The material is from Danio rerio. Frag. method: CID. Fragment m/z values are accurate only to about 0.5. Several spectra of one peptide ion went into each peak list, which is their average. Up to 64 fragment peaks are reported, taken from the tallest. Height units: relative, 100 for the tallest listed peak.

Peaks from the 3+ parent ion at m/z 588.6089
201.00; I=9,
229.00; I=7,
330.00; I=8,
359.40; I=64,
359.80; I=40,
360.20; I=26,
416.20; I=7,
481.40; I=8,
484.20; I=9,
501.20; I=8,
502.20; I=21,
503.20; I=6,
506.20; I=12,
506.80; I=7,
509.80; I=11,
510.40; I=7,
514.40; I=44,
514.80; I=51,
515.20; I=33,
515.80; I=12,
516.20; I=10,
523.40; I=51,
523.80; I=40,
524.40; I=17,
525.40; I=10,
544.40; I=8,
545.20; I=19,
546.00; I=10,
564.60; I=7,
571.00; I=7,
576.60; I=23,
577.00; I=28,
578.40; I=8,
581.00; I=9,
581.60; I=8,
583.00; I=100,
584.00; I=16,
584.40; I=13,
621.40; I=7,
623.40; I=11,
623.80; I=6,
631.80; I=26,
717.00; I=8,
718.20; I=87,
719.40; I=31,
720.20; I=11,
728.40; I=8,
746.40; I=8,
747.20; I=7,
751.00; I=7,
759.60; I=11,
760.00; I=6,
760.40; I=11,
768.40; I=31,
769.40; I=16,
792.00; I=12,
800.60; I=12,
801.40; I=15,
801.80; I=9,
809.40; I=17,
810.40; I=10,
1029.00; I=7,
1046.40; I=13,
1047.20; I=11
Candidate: DLTGDPFGNEPDPYVK (confidence 0.99)
Calculated mass: 1762.8050 Da
Intensity explained: 36%
Cleavages seen: 8 of 15
Order taken from the database: D1-L2, G4-D5, P6-F7, N9-E10, P11-D12, P13-V15
Fragment annotation:
a2	201.00
b3	330.00
y6²⁺	359.80
y8²⁺	481.40
b5-H2O	484.20
b5	502.20
b5+i	503.20
y4	506.20
y9²⁺	509.80
b10-H2O²⁺	514.80
b10²⁺	523.40
y11²⁺	631.80
y6 or y13²⁺	718.20
b7-H2O	728.40
b7	746.40
b14-H2O²⁺	751.00
y14²⁺	768.40
b15²⁺	809.40
b10	1046.40